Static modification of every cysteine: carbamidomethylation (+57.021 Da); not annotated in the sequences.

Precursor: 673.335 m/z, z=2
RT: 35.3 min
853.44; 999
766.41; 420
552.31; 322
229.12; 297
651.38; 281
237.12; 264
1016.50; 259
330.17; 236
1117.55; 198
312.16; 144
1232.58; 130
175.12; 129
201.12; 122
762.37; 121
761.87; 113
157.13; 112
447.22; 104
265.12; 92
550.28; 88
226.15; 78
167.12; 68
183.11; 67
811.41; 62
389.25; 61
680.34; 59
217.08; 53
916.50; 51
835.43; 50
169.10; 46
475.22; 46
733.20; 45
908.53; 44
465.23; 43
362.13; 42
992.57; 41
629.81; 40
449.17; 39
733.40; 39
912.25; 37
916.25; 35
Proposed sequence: LDTYSDVYK[hydroxyisobutyryl]R - 90%
Chemical formula: C60H92N14O21
Calculated mass: 1344.6561 Da
Share of listed intensity explained: 77%
Neutral mass: 1344.655 Da
Assignments:
ion	m/z
y1	175.12
a2	201.12
int(DT)	217.08
b2	229.12
int(TY-CO)	237.12
int(TY)	265.12
b3-H2O	312.16
b3	330.17
y2	389.25
b4-H2O	475.22
y8-H2O²⁺	550.28
y3	552.31
y4	651.38
y5	766.41
y6-H2O	835.43
y6	853.44
y7	1016.50
y8	1117.55
y9	1232.58

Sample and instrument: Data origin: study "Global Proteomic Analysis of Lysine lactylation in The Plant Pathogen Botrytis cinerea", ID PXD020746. Sample details: organism: Botrytis cinerea; strain: B05.10; material: mycelium; genotype: wild type; medium: YEPD; extract: anti-lactyllysine enriched tryptic peptides. Proteins were proteolysed with trypsin. Mass spectrometer Q Exactive HF, fragmentation HCD.